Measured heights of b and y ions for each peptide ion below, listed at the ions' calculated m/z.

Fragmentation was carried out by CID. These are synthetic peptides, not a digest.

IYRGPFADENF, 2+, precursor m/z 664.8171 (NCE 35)
277.155	6.8 = b2
280.129	20.0 = y2
294.169	0.4 = b5^2+
403.221	0.7 = b7^2+
409.172	7.4 = y3
433.256	29.5 = b3
460.735	21.2 = b8^2+
490.277	7.3 = b4
524.199	13.0 = y4
525.256	20.1 = b9^2+
526.743	6.4 = y9^2+
582.278	100.0 = b10^2+
587.330	2.8 = b5
595.236	13.9 = y5
608.275	12.0 = y10^2+
734.398	35.8 = b6
742.304	1.5 = y6
805.436	49.9 = b7
839.357	5.4 = y7
896.378	25.7 = y8
920.462	42.4 = b8
1049.505	49.0 = b9
1052.480	18.8 = y9
1163.548	7.8 = b10
1215.543	1.8 = y10

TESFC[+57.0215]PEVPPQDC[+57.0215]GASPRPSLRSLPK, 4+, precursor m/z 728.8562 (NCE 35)
231.098	0.4 = b2
244.166	0.1 = y2
267.504	0.1 = y7^3+
299.855	0.5 = y8^3+
318.130	0.4 = b3
357.237	0.2 = y6^2+
357.250	0.2 = y3
384.240	0.3 = y10^3+
400.753	0.2 = y7^2+
413.251	0.2 = y11^3+
436.930	0.3 = y12^3+
444.282	0.2 = y4
449.279	0.1 = y8^2+
465.198	0.5 = b4
509.280	0.5 = y14^3+
527.330	0.4 = y9^2+
547.623	0.8 = y15^3+
575.856	0.5 = y10^2+
590.309	1.0 = y16^3+
600.383	1.1 = y5
619.372	0.6 = y11^2+
622.660	1.8 = y17^3+
625.229	3.4 = b5
655.011	100.0 = y18^3+
683.402	2.0 = y13^2+
688.034	4.6 = y19^3+
713.467	1.4 = y6
722.281	0.1 = b6
763.399	39.0 = y21^3+
763.417	39.0 = y14^2+
800.499	0.2 = y7
816.742	7.6 = y22^3+
820.930	2.3 = y15^2+
851.324	3.2 = b7
884.960	1.4 = y16^2+
890.420	0.7 = b24^3+
894.776	9.5 = y24^3+
922.771	1.0 = b25^3+
933.486	8.3 = y17^2+
937.790	0.5 = y25^3+
950.392	10.1 = b8
982.013	20.3 = y18^2+
1008.433	0.3 = b18^2+
1031.547	1.0 = y19^2+
1047.445	0.3 = b9
1053.653	0.1 = y9
1056.959	0.2 = b19^2+
1144.498	0.3 = b10
1144.594	0.3 = y21^2+
1224.610	0.1 = y22^2+
1237.738	0.1 = y11
1272.557	0.1 = b11
1335.126	0.1 = b24^2+
1341.660	0.1 = y24^2+
1383.652	0.1 = b25^2+
1387.583	0.1 = b12
1525.827	0.1 = y14
1547.614	0.1 = b13
1604.636	0.1 = b14

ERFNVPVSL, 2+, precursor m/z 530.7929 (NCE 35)
219.134	20.9 = y2
274.135	0.1 = b4^2+
286.151	2.4 = b2
318.202	1.2 = y3
323.669	0.1 = b5^2+
372.195	5.4 = b6^2+
415.255	100.0 = y4
421.730	3.6 = b7^2+
433.219	2.0 = b3
465.246	69.1 = b8^2+
514.324	3.9 = y5
547.262	1.6 = b4
628.366	8.9 = y6
646.331	94.9 = b5
743.383	3.1 = b6
775.435	1.4 = y7
842.452	34.5 = b7
929.484	10.4 = b8
931.536	0.2 = y8

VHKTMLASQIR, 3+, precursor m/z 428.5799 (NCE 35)
175.119	23.3 = y1
183.118	5.8 = b3^2+
208.634	2.6 = y3^2+
237.135	28.3 = b2
252.150	11.1 = y4^2+
288.203	19.8 = y2
299.163	8.7 = b5^2+
344.211	14.3 = y6^2+
355.705	55.2 = b6^2+
365.230	19.0 = b3
391.223	41.9 = b7^2+
416.262	57.8 = y3
434.739	3.5 = b8^2+
460.255	3.5 = y8^2+
466.277	4.8 = b4
498.768	9.8 = b9^2+
503.294	100.0 = y4
524.303	82.7 = y9^2+
555.310	12.2 = b10^2+
574.331	95.8 = y5
592.832	55.6 = y10^2+
597.318	15.9 = b5
687.415	16.6 = y6
710.402	14.3 = b6
781.439	7.0 = b7
818.455	1.7 = y7
868.471	0.9 = b8
919.503	2.5 = y8
996.530	0.4 = b9

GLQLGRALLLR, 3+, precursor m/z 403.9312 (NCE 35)
171.113	8.8 = b2
175.119	3.9 = y1
201.147	0.3 = y3^2+
257.689	0.5 = y4^2+
288.203	2.6 = y2
293.208	0.2 = y5^2+
299.171	9.5 = b3
313.193	2.9 = b6^2+
348.711	2.3 = b7^2+
371.258	0.9 = y6^2+
399.769	2.8 = y7^2+
401.287	0.3 = y3
412.255	3.2 = b4
456.311	29.0 = y8^2+
461.795	2.3 = b9^2+
469.277	0.2 = b5
514.371	1.7 = y4
518.337	0.7 = b10^2+
520.340	100.0 = y9^2+
576.882	0.1 = y10^2+
585.408	3.5 = y5
625.378	1.4 = b6
696.415	1.0 = b7
809.499	0.2 = b8
922.583	0.1 = b9

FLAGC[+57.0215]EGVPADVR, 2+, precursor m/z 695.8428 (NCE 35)
261.160	3.4 = b2
274.187	12.8 = y2
332.197	2.1 = b3
357.201	0.2 = y7^2+
389.214	2.8 = y3
389.218	2.8 = b4
421.722	0.2 = y8^2+
460.251	0.8 = y4
501.737	1.1 = y9^2+
530.248	0.4 = y10^2+
549.249	3.4 = b5
557.304	100.0 = y5
565.767	10.7 = y11^2+
622.309	1.2 = y12^2+
656.373	4.8 = y6
678.292	8.2 = b6
713.394	16.9 = y7
735.313	2.7 = b7
834.381	50.0 = b8
842.437	10.8 = y8
931.434	0.9 = b9
1002.467	5.7 = y9
1002.471	5.7 = b10
1059.489	11.1 = y10
1117.498	12.0 = b11
1130.526	10.7 = y11
1216.567	2.2 = b12
1243.610	0.1 = y12

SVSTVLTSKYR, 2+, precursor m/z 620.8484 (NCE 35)
175.119	0.5 = y1
187.108	4.0 = b2
274.140	1.6 = b3
327.682	0.7 = y5^2+
338.182	11.4 = y2
375.187	2.6 = b4
384.224	3.8 = y6^2+
433.758	6.9 = y7^2+
452.261	2.1 = b9^2+
466.277	8.7 = y3
474.256	4.0 = b5
484.282	11.7 = y8^2+
527.798	77.3 = y9^2+
553.309	26.3 = y4
577.332	4.5 = y10^2+
587.340	1.7 = b6
654.357	56.2 = y5
688.388	1.2 = b7
767.441	100.0 = y6
775.420	0.7 = b8
866.509	23.8 = y7
903.515	1.5 = b9
967.557	9.5 = y8
1054.589	30.2 = y9
1066.578	3.2 = b10
1153.658	0.2 = y10

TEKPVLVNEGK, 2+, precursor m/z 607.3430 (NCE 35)
204.134	2.5 = y2
231.098	2.7 = b2
278.160	0.1 = b5^2+
330.190	0.3 = y6^2+
333.177	0.8 = y3
334.703	0.1 = b6^2+
359.193	3.3 = b3
384.237	0.1 = b7^2+
428.250	1.8 = y8^2+
441.258	0.3 = b8^2+
447.220	7.6 = y4
456.245	0.7 = b4
492.298	42.8 = y9^2+
505.779	0.2 = b9^2+
534.290	1.5 = b10^2+
546.288	5.1 = y5
555.314	2.9 = b5
556.819	1.6 = y10^2+
659.372	5.7 = y6
668.398	2.2 = b6
758.441	2.8 = y7
767.466	4.9 = b7
855.493	100.0 = y8
881.509	0.7 = b8
983.588	5.9 = y9
1010.552	6.0 = b9
1067.573	10.2 = b10
1112.631	0.1 = y10

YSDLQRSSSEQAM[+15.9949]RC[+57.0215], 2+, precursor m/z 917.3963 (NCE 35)
335.150	1.0 = y2
366.130	0.9 = b3
469.222	1.6 = b8^2+
607.272	1.1 = b5
614.264	1.8 = y10^2+
676.807	1.2 = b12^2+
678.293	1.7 = y11^2+
681.281	11.0 = y5
734.835	100.0 = y12^2+
763.373	6.8 = b6
792.349	8.5 = y13^2+
810.323	5.2 = y6
828.376	15.6 = b14^2+
835.865	1.7 = y14^2+
850.405	3.4 = b7
897.355	2.2 = y7
937.437	1.6 = b8
984.387	2.1 = y8
1024.469	0.5 = b9
1071.419	5.8 = y9
1153.512	25.0 = b10
1281.571	4.4 = b11
1352.608	2.4 = b12